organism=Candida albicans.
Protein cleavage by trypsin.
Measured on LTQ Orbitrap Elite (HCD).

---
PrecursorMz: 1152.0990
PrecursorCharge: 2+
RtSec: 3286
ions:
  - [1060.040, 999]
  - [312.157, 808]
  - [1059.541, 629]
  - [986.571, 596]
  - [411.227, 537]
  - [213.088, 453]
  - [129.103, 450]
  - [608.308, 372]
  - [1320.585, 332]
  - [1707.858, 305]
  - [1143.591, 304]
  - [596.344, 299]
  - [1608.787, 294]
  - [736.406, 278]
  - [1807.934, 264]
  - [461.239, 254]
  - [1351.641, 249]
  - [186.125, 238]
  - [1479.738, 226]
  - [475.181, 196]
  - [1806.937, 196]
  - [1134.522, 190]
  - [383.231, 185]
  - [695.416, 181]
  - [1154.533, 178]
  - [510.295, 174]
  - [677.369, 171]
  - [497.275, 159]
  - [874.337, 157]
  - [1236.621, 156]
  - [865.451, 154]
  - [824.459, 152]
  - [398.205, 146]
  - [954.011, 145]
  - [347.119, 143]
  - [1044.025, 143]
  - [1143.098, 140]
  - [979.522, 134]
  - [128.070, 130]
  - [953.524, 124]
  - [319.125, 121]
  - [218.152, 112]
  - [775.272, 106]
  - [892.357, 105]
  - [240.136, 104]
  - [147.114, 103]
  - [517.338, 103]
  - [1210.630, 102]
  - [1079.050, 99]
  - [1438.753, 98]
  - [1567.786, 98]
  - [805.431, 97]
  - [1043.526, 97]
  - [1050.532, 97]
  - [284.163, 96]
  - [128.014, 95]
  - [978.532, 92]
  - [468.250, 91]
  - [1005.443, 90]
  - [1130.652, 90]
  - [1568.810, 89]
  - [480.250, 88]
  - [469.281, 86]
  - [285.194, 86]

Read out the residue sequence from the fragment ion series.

Precursor m/z = 1152.0990, charge = 2+, neutral mass = 2302.183 Da.

The y ladder begins at 19.018 (water plus a proton) and is read from the C-terminus:
y1 147.114: +128.096 = K
y2 218.152: +71.038 = A
y4 461.239: +243.087 = a gap (could be D + Q, or E + N, or G + W, in either order)
y5 608.308: +147.069 = F
y6 736.406: +128.098 = K
y7 865.451: +129.045 = E
y8 978.532: +113.081 = L/I
y10 1236.621: +258.089 = maybe E + E
y11 1351.641: +115.020 = D
y12 1479.738: +128.097 = K
y13 1608.787: +129.049 = E
y14 1707.858: +99.071 = V
y15 1806.937: +99.079 = V
From the last y ion up to MH+: 496.25 = an unread stretch

The b ladder begins at 1.007 (a proton) and is read from the N-terminus:
b2 186.125: +185.118 = a gap (could be G + K, in either order)
b4 398.205: +212.080 = a gap (could be D + P, in either order)
b5 497.275: +99.070 = V
b6 596.344: +99.069 = V
b7 695.416: +99.072 = V
b8 824.459: +129.043 = E
b? 1438.753: +614.294 = an unread stretch
b? 1567.786: +129.033 = E

Combined: [gap 185.118][gap 212.080]VVVEKD[gap 258.089]LEKF[gap 243.087]AK. These steps give only the mass of each gap. Each L may be isoleucine.

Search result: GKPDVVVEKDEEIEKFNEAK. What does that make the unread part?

The gap of 185.118 is GK, calculated 185.116.
The gap of 212.080 is PD, calculated 212.080.
The gap of 258.089 is EE, calculated 258.085.
The gap of 243.087 is NE, calculated 243.086.
Whole peptide: calculated 2302.169 Da, measured 2302.183.

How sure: 0.99
Fragment matches: 129.103 = y1-H2O, 147.114 = y1, 186.125 = b2, 213.088 = internal PD, 218.152 = y2, 312.157 = internal PDV, 398.205 = b4, 411.227 = internal PDVV, 461.239 = y4, 469.281 = a5, 480.250 = b5-NH3, 497.275 = b5, 510.295 = internal PDVVV, 596.344 = b6, 608.308 = y5, 695.416 = b7, 736.406 = y6, 824.459 = b8, 865.451 = y7, 978.532 = y8, 1043.526 = b18++, 1044.025 = b18++ isotope, 1050.532 = y18-H2O++, 1059.541 = y18++, 1060.040 = y18++ isotope, 1079.050 = b19++, 1143.098 = precursor-H2O++, 1143.591 = precursor-NH3++, 1236.621 = y10, 1351.641 = y11, 1438.753 = b13, 1479.738 = y12, 1567.786 = b14, 1608.787 = y13, 1707.858 = y14, 1806.937 = y15, 1807.934 = y15 isotope